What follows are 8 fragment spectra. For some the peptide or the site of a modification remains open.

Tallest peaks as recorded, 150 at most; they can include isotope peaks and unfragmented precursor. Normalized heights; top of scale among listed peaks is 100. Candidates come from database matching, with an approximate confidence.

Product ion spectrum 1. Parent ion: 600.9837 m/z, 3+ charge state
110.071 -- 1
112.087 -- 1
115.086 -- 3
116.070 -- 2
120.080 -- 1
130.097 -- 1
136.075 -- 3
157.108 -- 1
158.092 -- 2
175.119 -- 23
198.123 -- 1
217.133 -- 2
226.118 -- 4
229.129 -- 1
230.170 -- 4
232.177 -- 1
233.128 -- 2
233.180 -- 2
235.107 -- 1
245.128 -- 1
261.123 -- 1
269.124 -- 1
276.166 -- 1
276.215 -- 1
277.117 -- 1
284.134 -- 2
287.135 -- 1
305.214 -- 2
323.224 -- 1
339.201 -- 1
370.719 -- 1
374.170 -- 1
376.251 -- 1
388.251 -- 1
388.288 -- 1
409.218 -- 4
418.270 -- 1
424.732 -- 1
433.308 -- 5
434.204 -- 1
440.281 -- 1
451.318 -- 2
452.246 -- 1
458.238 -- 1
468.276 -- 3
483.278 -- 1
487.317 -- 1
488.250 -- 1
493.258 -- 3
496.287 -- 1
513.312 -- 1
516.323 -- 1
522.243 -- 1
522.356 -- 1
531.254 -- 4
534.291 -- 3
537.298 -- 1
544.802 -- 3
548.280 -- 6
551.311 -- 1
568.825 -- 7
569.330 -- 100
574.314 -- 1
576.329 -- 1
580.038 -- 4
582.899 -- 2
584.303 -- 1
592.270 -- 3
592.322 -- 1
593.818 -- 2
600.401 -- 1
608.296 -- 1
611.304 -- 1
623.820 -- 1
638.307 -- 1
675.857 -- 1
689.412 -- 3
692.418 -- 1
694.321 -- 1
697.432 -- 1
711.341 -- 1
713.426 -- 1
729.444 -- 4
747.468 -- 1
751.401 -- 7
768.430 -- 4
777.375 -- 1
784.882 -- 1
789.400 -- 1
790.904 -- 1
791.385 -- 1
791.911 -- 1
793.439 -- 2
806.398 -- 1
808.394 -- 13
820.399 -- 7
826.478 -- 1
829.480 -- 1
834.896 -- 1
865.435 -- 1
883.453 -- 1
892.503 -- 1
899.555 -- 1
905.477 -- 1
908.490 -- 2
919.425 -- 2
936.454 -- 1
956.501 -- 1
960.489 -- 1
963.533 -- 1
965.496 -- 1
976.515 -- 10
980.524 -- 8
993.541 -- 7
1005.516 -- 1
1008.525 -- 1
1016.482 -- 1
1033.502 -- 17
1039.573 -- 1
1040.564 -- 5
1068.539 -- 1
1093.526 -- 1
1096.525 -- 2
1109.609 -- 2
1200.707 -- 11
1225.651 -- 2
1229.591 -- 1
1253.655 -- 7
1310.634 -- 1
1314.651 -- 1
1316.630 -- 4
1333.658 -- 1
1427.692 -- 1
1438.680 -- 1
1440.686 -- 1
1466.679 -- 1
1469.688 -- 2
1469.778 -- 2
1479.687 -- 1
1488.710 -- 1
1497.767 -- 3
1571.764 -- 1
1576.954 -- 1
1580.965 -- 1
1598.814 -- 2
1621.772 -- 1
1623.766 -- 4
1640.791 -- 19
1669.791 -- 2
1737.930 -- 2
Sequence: (+304.21)-YSGRPQPYPFER
Conf.: 0.99
Modified residues: a TMTpro tag on the N-terminus | Formula: C77[13C]7H122N20[15N]2O22 | Protein: Mitochondrial coenzyme A transporter SLC25A42 (Slc25a42, Q8R0Y8) | Organism: Mus musculus | Termini: one end was not made by the enzyme
Fragment assignments: immonium R-NH3 (112.09), immonium F (120.08), immonium Y (136.08), y1-H2O (157.11), y1-NH3 (158.09), y1 (175.12), y3++ (226.12), y2-NH3 (287.14), intact tag (305.21), int. PFE (374.17), b5-NH3++ (424.73), y3-NH3 (434.20), a1 (440.28), b1 (468.28), y4-NH3 (531.25), b2-H2O (537.30), y4 (548.28), y10++ (623.82), b9++ (675.86), y5-NH3 (694.32), y5 (711.34), b4-NH3 (751.40), b4 (768.43), y6 (808.39), y7-NH3 (919.43), y7 (936.45), b6-NH3 (976.52), b6 (993.54), y8-NH3 (1016.48), y8 (1033.50), y10-NH3 (1229.59), b8 (1253.66), y11-NH3 (1316.63), y11 (1333.66), a10 (1469.78), b10 (1497.77)

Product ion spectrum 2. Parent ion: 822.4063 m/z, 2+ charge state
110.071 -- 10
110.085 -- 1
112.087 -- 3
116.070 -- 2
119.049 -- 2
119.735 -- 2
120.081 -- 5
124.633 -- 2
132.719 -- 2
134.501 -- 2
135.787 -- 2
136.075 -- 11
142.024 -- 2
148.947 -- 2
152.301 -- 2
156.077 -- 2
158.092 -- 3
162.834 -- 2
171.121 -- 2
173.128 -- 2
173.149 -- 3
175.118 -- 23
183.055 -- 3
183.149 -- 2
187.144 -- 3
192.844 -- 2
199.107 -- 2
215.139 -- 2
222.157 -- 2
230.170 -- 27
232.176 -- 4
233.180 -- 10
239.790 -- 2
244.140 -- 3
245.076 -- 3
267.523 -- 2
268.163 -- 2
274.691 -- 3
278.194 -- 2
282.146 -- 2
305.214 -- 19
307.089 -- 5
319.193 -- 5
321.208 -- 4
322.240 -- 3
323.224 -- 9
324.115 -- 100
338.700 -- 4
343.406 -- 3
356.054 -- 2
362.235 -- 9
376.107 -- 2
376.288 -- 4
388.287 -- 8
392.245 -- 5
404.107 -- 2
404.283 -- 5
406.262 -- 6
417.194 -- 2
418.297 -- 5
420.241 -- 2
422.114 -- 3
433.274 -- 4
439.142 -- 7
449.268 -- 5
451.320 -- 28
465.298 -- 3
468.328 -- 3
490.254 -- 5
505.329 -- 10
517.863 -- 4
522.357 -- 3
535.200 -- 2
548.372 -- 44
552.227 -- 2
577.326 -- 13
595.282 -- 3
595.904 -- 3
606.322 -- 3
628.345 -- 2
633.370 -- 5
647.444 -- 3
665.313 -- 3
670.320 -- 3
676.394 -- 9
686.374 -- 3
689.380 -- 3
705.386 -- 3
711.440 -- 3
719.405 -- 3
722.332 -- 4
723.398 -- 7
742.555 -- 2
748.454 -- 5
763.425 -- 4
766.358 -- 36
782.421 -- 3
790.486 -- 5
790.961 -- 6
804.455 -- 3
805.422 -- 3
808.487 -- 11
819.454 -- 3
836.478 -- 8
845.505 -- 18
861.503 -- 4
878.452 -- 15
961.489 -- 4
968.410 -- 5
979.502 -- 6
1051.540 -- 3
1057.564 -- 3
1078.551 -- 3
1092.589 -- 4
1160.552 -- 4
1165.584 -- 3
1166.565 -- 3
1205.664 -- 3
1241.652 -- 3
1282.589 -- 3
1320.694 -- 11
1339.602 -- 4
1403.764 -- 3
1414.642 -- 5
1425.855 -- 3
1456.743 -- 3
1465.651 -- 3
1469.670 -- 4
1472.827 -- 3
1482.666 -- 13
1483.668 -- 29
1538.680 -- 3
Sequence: [+304.2071]-GSQVSDTLLDC[+45.9877]R
Conf.: 0.90
Protein: Dynactin subunit 1 (Dctn1, O08788) | Organism: Mus musculus
Fragment assignments: immonium R-NH3 (112.09), y1-NH3 (158.09), y1 (175.12), intact tag (305.21), y2-NH3 (307.09), y2 (324.12), b1 (362.24), int. SDTL (417.19), y3-NH3 (422.11), y3 (439.14), b2 (449.27), y4-NH3 (535.20), y4 (552.23), b3 (577.33), y5 (665.31), b4 (676.39), b5 (763.43), y6 (766.36), b6 (878.45), b7-H2O (961.49), y8 (968.41), b7 (979.50), b8 (1092.59), b9 (1205.66), b10 (1320.69)

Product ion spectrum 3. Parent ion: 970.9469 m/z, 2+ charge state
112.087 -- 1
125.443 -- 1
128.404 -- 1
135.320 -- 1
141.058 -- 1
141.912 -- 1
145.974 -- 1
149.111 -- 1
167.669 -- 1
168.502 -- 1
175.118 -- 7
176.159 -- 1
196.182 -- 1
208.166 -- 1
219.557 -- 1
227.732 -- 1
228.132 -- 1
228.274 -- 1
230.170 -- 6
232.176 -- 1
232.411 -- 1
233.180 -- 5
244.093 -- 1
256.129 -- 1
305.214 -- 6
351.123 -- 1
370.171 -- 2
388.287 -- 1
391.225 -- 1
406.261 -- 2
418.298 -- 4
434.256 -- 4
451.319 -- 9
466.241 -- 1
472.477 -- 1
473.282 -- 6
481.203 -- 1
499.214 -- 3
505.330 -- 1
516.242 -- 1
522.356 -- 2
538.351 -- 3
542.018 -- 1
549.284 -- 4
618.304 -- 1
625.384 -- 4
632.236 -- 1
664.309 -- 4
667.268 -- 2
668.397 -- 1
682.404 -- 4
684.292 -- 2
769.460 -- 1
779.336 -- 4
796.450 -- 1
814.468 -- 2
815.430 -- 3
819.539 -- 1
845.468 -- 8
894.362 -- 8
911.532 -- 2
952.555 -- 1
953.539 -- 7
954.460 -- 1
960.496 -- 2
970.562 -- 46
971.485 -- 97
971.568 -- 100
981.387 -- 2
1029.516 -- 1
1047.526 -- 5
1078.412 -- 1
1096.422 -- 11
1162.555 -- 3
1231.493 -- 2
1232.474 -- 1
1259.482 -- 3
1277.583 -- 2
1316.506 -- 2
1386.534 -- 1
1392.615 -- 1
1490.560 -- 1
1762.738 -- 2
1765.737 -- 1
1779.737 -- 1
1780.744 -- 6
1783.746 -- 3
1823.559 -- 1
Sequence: (+304.21)-EDDDDSDYGSSK(+304.21)
Conf.: 0.99
Modified residues: a TMTpro tag on the N-terminus and a TMTpro tag on K12 | Formula: C67[13C]14H123N15[15N]4O35 | Protein: Nuclear ubiquitous casein and cyclin-dependent kinase substrate 1 (Nucks1, Q80XU3) | Organism: Mus musculus | Termini: one end was not made by the enzyme
Fragment assignments: intact tag (305.21), a1 (406.26), b1 (434.26), y1 (451.32), y2 (538.35), b2 (549.28), y3 (625.38), b3 (664.31), y4 (682.40), b4 (779.34), y5 (845.47), b5 (894.36), y6 (960.50), b6 (981.39), y7-H2O (1029.52), y7 (1047.53), b7-H2O (1078.41), b7 (1096.42), y8 (1162.56), a8 (1231.49), b8 (1259.48), y9 (1277.58), b9 (1316.51), y10 (1392.62), b11 (1490.56)

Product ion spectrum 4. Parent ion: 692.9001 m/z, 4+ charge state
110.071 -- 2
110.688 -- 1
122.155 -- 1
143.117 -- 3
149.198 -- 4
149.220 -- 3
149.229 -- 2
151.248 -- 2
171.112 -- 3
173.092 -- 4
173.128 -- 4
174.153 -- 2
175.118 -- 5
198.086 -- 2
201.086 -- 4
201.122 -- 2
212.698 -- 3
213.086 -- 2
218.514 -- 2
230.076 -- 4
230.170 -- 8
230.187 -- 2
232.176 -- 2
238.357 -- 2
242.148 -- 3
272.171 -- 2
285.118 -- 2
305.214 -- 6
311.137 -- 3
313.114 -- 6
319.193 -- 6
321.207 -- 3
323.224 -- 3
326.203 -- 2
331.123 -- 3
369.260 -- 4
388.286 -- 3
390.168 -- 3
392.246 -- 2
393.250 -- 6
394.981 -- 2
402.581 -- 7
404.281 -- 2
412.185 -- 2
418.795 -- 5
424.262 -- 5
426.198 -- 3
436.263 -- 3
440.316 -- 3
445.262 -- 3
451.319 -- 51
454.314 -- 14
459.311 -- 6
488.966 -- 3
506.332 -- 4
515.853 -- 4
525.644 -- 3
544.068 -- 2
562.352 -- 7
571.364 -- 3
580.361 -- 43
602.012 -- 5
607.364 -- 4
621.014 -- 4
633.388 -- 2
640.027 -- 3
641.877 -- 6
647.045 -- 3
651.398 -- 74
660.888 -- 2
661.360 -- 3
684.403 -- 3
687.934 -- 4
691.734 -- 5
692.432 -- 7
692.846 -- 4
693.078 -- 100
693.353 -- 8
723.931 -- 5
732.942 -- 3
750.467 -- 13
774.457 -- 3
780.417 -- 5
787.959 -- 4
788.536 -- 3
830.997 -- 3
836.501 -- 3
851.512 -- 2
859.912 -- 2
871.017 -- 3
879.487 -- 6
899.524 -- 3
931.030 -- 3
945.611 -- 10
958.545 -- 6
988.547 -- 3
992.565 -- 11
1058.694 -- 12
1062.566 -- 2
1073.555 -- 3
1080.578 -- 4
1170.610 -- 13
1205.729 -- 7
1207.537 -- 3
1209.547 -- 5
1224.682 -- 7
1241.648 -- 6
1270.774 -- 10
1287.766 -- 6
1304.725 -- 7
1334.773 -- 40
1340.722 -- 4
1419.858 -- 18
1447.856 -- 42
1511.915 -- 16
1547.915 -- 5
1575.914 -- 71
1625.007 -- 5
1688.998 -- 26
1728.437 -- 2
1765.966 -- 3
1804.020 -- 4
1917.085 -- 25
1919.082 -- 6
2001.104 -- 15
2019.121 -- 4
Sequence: (+304.21)-K(+304.21)AHIM(+15.99)EIQLN(+0.98)GGTVAEK(+304.21)
Conf.: 0.98
Modified residues: a TMTpro tag on the N-terminus, a TMTpro tag on K1, oxidation on M5, deamidation on N10 and a TMTpro tag on K17 | Formula: C103[13C]21H209N25[15N]6O36S | Protein: Large ribosomal subunit protein uL3-like (Rpl3l, E9PWZ3) | Organism: Mus musculus
Fragment assignments: immonium H (110.07), int. VA-CO (143.12), int. VA (171.11), int. AE-CO (173.09), int. TV-CO (173.13), int. AE (201.09), int. TV (201.12), int. N(+0.98)GG (230.08), int. IQ (242.15), intact tag (305.21), y3++ (326.20), int. N(+0.98)GGT (331.12), b1++ (369.26), int. IM(+15.99)E (390.17), b5+++ (402.58), y1 (451.32), y2-H2O (562.35), y2 (580.36), b10+++ (602.01), b11+++ (621.01), y3-H2O (633.39), b12+++ (640.03), y3 (651.40), y10++ (661.36), y4 (750.47), y5 (851.51), b11++ (931.03), b3 (945.61), b4 (1058.69), y8-H2O (1062.57), y8 (1080.58), b5 (1205.73), b6-CH4SO (1270.77), b6 (1334.77), a7 (1419.86), b7 (1447.86), b8-CH4SO (1511.92), a8 (1547.92), b8 (1575.91), b9-CH4SO (1625.01), b9 (1689.00), b10 (1804.02), b13-H2O (2001.10), b13 (2019.12)

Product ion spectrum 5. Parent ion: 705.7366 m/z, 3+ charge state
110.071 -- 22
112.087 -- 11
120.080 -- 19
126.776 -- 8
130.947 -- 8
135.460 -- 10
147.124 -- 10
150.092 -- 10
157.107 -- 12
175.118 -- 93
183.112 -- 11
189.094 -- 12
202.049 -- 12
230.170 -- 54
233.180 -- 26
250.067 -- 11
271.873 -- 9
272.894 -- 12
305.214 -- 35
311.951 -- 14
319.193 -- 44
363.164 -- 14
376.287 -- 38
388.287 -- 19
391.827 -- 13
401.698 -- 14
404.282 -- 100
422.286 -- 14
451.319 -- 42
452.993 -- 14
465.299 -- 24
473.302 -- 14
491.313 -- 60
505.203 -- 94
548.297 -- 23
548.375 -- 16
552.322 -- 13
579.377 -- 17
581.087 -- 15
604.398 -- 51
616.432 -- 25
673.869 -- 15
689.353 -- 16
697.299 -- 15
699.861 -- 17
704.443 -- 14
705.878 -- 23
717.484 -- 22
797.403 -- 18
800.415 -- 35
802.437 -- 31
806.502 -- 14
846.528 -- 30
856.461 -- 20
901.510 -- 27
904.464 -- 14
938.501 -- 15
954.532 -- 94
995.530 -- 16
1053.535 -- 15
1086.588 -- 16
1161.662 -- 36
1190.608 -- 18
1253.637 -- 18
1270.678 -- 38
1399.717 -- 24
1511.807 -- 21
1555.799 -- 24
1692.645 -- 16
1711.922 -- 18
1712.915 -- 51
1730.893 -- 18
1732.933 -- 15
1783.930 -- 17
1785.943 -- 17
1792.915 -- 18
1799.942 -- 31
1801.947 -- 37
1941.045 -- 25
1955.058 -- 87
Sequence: (+304.21)-VSILESLDK(+304.21)W(+31.99)ER
Conf.: 0.90
Modified residues: a TMTpro tag on the N-terminus, a TMTpro tag on K9 and dioxidation on W10 | Formula: C82[13C]14H157N19[15N]4O29 | Protein: cAMP-dependent protein kinase type I-alpha regulatory subunit (Prkar1a, Q9DBC7) | Organism: Mus musculus
Fragment assignments: immonium R-NH3 (112.09), y1-H2O (157.11), y1 (175.12), intact tag (305.21), a1 (376.29), b1 (404.28), b2-H2O (473.30), b2 (491.31), y3-NH3 (505.20), b3 (604.40), y8++ (699.86), b4 (717.48), b5 (846.53), y11++ (856.46), y4 (954.53), b8 (1161.66), y9 (1511.81), y11 (1711.92)

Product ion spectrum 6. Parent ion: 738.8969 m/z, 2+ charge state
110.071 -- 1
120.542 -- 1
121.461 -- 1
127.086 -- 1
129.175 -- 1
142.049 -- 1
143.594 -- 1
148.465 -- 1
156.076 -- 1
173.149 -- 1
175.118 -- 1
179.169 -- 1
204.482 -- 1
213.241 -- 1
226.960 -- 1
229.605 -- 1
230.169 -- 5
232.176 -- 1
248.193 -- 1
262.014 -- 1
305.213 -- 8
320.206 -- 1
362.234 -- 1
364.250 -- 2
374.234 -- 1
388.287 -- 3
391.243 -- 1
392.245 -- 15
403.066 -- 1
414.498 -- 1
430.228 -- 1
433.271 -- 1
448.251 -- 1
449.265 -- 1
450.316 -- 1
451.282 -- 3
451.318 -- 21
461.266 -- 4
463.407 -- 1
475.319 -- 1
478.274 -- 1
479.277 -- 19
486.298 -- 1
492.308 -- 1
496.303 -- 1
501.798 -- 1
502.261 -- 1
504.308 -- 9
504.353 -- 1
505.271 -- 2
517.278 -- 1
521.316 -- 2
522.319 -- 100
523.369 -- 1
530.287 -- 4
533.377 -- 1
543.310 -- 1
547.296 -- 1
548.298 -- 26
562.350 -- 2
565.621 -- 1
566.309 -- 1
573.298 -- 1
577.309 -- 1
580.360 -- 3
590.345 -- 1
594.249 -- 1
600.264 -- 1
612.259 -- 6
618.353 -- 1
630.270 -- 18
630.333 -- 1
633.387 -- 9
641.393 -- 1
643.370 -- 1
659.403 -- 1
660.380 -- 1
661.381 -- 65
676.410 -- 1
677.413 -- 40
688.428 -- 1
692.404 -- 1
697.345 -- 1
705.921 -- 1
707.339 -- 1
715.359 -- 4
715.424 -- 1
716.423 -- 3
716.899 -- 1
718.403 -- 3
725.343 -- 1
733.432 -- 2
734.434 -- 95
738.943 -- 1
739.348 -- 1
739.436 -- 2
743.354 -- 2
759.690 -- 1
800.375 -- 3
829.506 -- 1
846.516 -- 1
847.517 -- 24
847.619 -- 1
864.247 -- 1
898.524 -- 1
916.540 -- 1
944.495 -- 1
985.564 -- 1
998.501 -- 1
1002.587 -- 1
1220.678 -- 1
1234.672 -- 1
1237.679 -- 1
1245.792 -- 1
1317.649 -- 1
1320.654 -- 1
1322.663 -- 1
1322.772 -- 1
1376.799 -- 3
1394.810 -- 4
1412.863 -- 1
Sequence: [+304.2071]-SSC[+47.9847]LGPEK[+304.2071]
Conf.: 0.40
Fragment assignments: intact tag (305.21), a1 (364.25), b1 (392.25), a2 (451.28), y1 (451.32), b2-H2O (461.27), b2 (479.28), y2-H2O (562.35), y2 (580.36), b3-H2O (612.26), b3 (630.27), y3-H2O (659.40), y3-NH3 (660.38), y3 (677.41), a4 (715.36), y4-H2O (716.42), b4-H2O (725.34), y4 (734.43), b4 (743.35), b5 (800.38), y5-H2O (829.51), y5 (847.52)

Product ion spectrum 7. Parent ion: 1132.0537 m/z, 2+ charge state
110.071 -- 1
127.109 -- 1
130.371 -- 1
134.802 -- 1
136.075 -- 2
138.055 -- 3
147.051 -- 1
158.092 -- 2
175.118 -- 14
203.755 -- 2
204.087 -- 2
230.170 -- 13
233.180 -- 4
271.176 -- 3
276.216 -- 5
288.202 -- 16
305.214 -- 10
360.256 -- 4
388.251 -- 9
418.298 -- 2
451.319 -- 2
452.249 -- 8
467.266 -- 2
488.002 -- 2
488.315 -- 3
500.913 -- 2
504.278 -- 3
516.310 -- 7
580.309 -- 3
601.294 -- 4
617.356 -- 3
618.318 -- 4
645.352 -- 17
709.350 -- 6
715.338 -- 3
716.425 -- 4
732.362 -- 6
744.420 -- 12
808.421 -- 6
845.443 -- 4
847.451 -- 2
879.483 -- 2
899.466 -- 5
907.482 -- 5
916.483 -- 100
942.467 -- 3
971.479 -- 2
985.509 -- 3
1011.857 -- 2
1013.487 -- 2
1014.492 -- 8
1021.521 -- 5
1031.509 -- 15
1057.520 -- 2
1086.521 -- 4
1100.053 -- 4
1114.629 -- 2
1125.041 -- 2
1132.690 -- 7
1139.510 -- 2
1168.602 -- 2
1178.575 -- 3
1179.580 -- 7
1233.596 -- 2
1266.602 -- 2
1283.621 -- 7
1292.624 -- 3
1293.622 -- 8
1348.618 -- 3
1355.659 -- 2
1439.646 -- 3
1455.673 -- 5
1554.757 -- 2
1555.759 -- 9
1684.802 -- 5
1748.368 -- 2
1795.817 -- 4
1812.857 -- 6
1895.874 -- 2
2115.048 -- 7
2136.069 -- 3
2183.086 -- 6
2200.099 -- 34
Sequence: (+304.21)-M(+15.99)QEVYNFN(+0.98)AINNSEIR
Conf.: 0.98
Modified residues: a TMTpro tag on the N-terminus, oxidation on M1 and deamidation on N8 | Formula: C91[13C]7H152N24[15N]2O33S | Protein: Leukotriene A-4 hydrolase (Lta4h, P24527) | Organism: Mus musculus
Fragment assignments: immonium Y (136.08), y1-NH3 (158.09), y1 (175.12), y2-NH3 (271.18), y2 (288.20), intact tag (305.21), b1 (452.25), y4 (504.28), b2-CH4SO (516.31), b2 (580.31), y5-NH3 (601.29), y5 (618.32), b3-CH4SO (645.35), b3 (709.35), y6-NH3 (715.34), y6 (732.36), b4-CH4SO (744.42), b4 (808.42), y7 (845.44), y8-NH3 (899.47), b5-CH4SO (907.48), y8 (916.48), b5 (971.48), y9-NH3 (1014.49), b6-CH4SO (1021.52), y9 (1031.51), precursor-CH4SO++ (1100.05), y10 (1178.58), b8-CH4SO (1283.62), y11 (1292.62), y12 (1455.67), y13 (1554.76)

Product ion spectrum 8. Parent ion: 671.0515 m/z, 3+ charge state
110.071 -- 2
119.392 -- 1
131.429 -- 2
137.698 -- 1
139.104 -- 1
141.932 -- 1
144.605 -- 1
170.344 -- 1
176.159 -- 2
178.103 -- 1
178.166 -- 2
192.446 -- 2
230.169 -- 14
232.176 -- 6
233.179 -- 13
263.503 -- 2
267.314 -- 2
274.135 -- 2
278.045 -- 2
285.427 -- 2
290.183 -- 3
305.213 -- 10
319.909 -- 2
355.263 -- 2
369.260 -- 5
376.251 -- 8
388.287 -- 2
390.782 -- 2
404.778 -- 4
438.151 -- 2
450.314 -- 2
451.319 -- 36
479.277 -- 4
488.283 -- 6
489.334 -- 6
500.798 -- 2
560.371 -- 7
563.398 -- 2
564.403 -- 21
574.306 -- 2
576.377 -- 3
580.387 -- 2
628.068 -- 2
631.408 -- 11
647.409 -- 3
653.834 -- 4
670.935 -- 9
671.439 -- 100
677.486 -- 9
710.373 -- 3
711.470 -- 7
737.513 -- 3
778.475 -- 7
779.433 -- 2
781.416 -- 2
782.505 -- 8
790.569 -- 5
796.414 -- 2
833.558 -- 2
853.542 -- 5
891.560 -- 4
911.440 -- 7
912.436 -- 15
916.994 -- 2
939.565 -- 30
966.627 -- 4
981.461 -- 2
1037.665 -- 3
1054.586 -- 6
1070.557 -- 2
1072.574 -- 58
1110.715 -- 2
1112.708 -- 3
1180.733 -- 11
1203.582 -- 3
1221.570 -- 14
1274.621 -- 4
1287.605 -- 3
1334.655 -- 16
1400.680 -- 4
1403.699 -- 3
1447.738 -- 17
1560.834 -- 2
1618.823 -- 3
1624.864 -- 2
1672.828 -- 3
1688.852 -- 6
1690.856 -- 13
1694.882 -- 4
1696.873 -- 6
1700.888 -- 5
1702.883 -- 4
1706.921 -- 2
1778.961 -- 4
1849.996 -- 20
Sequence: [+304.2071]-K[+304.2071]AC[+45.9877]N[+0.9840]C[+45.9877]LLLK[+304.2071]
Conf.: 0.90
Fragment assignments: intact tag (305.21), b1++ (369.26), b2++ (404.78), y1 (451.32), b3++ (479.28), y2 (564.40), y3 (677.49), b1 (737.51), y4 (790.57), y5 (939.57), y6 (1054.59), b4 (1072.57), y7 (1203.58), b5 (1221.57), y8 (1274.62), b6 (1334.66), b7 (1447.74), b8 (1560.83)

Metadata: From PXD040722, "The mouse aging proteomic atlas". Sample: Mus musculus. Proteins were cut into peptides with trypsin. Acquisition was done on Orbitrap Fusion Lumos.